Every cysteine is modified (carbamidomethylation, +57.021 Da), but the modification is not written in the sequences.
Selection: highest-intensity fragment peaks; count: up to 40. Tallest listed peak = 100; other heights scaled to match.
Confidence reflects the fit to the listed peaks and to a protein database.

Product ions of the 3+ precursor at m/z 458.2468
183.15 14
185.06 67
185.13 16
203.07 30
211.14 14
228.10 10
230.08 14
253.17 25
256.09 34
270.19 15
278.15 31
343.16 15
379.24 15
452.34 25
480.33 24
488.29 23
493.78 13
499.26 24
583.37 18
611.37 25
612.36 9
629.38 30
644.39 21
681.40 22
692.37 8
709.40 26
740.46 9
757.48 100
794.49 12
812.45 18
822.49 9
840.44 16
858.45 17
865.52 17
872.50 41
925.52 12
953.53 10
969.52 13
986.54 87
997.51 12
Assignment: DSAINDIRPIMK (99%)
Chemical formula: C58H101N17O19S
Share of listed intensity explained: 66%
Bonds covered: 7 of 11
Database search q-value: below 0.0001
Species: Leishmania mexicana
Order not shown by the fragments: D1-S2, A3-I4, P9-I10, M11-K12
Explained peaks:
183.15 14 internal PI-CO
185.06 67 b2-H2O
185.13 16 internal AI
203.07 30 b2
211.14 14 internal PI
228.10 10 ?
230.08 14 internal ND
253.17 25 ?
256.09 34 b3-H2O
270.19 15 internal IR
278.15 31 y2
343.16 15 internal IND
379.24 15 y6^2
452.34 25 ?
480.33 24 internal IRPI
488.29 23 y4
493.78 13 y8^2
499.26 24 internal NDIR
583.37 18 ?
611.37 25 ?
612.36 9 ?
629.38 30 ?
644.39 21 y5
681.40 22 ?
692.37 8 ?
709.40 26 ?
740.46 9 y6-NH3
757.48 100 y6
794.49 12 ?
812.45 18 ?
822.49 9 ?
840.44 16 ?
858.45 17 ?
865.52 17 ?
872.50 41 y7
925.52 12 ?
953.53 10 ?
969.52 13 y8-NH3
986.54 87 y8
997.51 12 ?

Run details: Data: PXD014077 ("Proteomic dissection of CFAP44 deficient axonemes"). The origin of the sample is Leishmania mexicana MHOM/GT/2001/U1103. Conditions of this sample: strain: MHOM/GT/2001/U1103 Cas9 T7; material: flagellar skeletons (axonemes) of promastigotes; genotype: parental (Cas9 T7); extract: detergent- and salt-insoluble flagellar skeleton fraction. Digestion enzyme: trypsin. Data were collected with HCD fragmentation on Q Exactive.